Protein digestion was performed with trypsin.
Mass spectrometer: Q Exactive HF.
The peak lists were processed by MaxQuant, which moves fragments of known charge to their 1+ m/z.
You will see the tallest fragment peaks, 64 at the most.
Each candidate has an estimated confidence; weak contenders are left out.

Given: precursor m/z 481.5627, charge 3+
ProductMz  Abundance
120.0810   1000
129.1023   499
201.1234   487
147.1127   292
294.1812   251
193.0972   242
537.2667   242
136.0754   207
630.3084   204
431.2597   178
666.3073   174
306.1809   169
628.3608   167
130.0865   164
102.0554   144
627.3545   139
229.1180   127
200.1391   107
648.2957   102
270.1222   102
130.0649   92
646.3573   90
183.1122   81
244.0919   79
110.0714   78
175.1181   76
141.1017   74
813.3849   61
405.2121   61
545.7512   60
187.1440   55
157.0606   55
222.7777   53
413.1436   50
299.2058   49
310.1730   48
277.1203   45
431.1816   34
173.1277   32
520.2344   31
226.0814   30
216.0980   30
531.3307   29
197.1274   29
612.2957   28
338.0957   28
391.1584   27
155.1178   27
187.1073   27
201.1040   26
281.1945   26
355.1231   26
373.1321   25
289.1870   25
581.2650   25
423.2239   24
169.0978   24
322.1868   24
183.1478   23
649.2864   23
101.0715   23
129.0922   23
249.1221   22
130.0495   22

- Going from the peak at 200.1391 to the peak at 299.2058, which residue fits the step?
  Spacing 99.0667 -> valine (V), residue mass 99.0684.

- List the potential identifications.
  - AKVESDFENEFK (0.99)

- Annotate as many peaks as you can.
  147.1127 is y1 +K; 294.1812 is y2 +F; 423.2239 is y3 +E; 537.2667 is y4 +N; 666.3073 is y5 +E; 813.3849 is y6 +F; 200.1391 is b2 +AK; 299.2058 is b3 +V; 630.3084 is b6 +ESD; 129.1023 is y1-H2O; 130.0865 is y1-NH3; 405.2121 is y3-H2O; 520.2344 is y4-NH3; 648.2957 is y5-H2O; 649.2864 is y5-NH3; 183.1122 is b2-NH3; 281.1945 is b3-H2O; 141.1017 is b3-H2O^2; 612.2957 is b6-H2O; 201.1234 is int. VE-CO; 216.0980 is int. EN-CO; 226.0814 is int. EN-H2O; 229.1180 is int. VE; 244.0919 is int. EN; 249.1221 is int. FE-CO; 277.1203 is int. FE; 355.1231 is int. ENE-H2O; 373.1321 is int. ENE; 391.1584 is int. FEN; 102.0554 is immonium E; 120.0810 is immonium F

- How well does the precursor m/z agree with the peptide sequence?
  The theoretical m/z is 481.5648, which gives an error of -4.3 ppm.

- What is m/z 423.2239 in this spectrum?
  The ion observed at m/z 423.2239 is y3. It represents the last 3 residues (EFK), charge 1+.